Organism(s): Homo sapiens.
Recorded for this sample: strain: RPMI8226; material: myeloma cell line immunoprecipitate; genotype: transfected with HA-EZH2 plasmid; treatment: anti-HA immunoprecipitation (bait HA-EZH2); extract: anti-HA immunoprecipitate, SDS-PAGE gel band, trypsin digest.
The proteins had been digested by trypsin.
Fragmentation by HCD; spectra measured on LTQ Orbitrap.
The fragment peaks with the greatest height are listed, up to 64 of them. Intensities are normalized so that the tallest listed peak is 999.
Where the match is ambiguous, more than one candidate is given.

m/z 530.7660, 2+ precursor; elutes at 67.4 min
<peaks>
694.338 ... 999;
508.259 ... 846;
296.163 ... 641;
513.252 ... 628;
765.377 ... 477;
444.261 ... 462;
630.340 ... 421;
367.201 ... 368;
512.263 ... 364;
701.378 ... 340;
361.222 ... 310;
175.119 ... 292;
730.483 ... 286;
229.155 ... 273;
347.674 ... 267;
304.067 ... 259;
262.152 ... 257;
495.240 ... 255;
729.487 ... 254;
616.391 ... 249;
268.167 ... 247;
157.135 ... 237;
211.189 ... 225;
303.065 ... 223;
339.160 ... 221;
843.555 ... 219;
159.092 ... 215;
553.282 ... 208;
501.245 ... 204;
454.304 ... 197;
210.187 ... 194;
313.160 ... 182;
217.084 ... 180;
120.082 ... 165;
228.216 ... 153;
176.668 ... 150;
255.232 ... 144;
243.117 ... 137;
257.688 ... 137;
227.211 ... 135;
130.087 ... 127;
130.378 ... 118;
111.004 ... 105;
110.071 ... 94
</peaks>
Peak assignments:
159.092  immonium W
175.119  y1
262.152  y2
268.167  a3
296.163  b3
339.160  y5-NH3(2+)
347.674  y5(2+)
361.222  y3
367.201  b4
444.261  y4-CH4SO
508.259  y4
553.282  b5
630.340  y5-CH4SO
694.338  y5
701.378  y6-CH4SO
765.377  y6
Top hit: [Gln->pyro-Glu]-QALAWM[Oxidation]VSR (near certain, 99%)
PTMs: cyclisation to pyroglutamate on the N-terminus and oxidation on M6; Mass error: +0.3 ppm; Share of listed intensity explained: 53%; Bonds covered: 6 of 8; From protein: Helicase-like transcription factor (HLTF, Q14527); Position in protein: 246-254; Species: Homo sapiens; Stretches of unproven order: Q1-L3